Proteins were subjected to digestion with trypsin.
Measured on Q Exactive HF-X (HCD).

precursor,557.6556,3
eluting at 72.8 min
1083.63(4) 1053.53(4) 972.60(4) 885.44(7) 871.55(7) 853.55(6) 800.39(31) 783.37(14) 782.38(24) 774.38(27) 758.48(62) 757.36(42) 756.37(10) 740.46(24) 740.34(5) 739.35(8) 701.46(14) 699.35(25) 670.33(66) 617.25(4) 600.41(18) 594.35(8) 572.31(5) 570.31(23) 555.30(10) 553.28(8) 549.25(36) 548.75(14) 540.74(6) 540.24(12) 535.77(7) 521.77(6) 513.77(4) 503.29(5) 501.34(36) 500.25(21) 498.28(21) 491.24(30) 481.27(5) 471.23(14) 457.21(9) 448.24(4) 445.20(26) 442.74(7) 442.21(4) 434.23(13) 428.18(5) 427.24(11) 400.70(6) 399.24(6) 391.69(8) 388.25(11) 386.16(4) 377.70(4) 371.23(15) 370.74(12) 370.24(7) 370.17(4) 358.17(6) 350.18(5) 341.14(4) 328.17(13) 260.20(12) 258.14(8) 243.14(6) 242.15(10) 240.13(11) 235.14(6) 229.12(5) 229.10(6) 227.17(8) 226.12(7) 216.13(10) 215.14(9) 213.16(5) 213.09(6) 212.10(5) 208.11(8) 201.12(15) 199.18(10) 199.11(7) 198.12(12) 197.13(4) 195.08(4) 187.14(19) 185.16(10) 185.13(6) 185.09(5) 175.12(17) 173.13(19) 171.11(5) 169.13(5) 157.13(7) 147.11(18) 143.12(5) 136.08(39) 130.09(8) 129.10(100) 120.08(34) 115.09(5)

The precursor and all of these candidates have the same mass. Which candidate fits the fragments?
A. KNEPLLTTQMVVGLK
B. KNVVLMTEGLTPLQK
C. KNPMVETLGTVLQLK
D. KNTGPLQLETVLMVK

Option: C; peptide: KNPMVETLGTVLQLK.

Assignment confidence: 99%
Assignments:
y1+ +K: 147.11
y2+ +L: 260.20
y3+ +Q: 388.25
y4+ +L: 501.34
y5+ +V: 600.41
y6+ +T: 701.46
y7+ +G: 758.48
y8+ +L: 871.55
y9+ +T: 972.60
b2+ +KN: 243.14
b4+ +PM: 471.23
b5+ +V: 570.31
b6+ +E: 699.35
b6++: 350.18
b7+ +T: 800.39
b7++: 400.70
y1-H2O+: 129.10
y1-NH3+: 130.09
y3-H2O+: 370.24
y3-NH3+: 371.23
y7-H2O+: 740.46
y7-H2O++: 370.74
y8-H2O+: 853.55
y10-H2O+: 1083.63
b2-NH3+: 226.12
b5-NH3+: 553.28
b7-H2O+: 782.38
b7-NH3+: 783.37
b7-H2O++: 391.69
b8-H2O++: 448.24
b10-H2O+: 1053.53
internal-GTV-H2O: 240.13
internal-GTV: 258.14
internal-PMV: 328.17
internal-NPMV: 442.21
internal-PMVE: 457.21